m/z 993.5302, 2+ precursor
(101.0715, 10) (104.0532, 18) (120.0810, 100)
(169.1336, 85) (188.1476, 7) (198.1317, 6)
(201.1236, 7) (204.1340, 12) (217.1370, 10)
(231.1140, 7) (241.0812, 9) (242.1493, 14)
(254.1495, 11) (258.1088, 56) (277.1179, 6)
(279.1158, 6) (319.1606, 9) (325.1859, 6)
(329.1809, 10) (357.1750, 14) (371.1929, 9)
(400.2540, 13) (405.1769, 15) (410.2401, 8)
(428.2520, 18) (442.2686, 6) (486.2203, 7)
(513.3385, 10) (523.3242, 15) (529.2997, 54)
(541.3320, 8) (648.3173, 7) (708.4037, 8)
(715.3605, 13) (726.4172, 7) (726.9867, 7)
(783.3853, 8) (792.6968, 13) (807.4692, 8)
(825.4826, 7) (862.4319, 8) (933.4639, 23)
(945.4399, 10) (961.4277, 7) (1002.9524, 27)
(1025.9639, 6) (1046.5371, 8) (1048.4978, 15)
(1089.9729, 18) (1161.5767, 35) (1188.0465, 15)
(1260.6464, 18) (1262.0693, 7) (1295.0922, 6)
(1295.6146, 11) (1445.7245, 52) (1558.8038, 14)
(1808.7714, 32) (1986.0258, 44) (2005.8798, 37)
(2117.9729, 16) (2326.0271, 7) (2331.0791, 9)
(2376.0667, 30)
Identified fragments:
m/z 204.13: y2 +GK
m/z 319.16: y3 +D
m/z 529.30: y5 +PL
m/z 715.36: y7 +GE
m/z 862.43: y8 +F
m/z 933.46: y9 +A
m/z 1048.50: y10 +D
m/z 1161.58: y11 +I
m/z 1260.65: y12 +V
m/z 1445.72: y14 +GQ
m/z 1558.80: y15 +I
m/z 428.25: b5
m/z 541.33: b6 +I
m/z 726.42: b8 +GQ
m/z 825.48: b9 +V
m/z 410.24: b5-H2O
m/z 523.32: b6-H2O
m/z 708.40: b8-H2O
m/z 807.47: b9-H2O
m/z 400.25: a5
m/z 513.34: a6
m/z 329.18: internal GTGL
m/z 405.18: internal AFGE
m/z 101.07: imm Q
m/z 120.08: imm F
Candidate sequences:
#1 VGTGLIGQVIDAFGEPLDGK - 0.99
Chemical formula: C89H144N22O29
Precursor error: -0.6 ppm
Matched intensity: 45%
Observed mass: 1985.046 Da
Order taken from the database: V1-L5, G7-Q8, G14-E15, P16-L17, G19-K20

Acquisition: Organism(s): Bacillus subtilis subsp. subtilis str. 168. Conditions of this sample: strain: 168. Proteins were proteolysed with trypsin. Spectrometer: Q Exactive.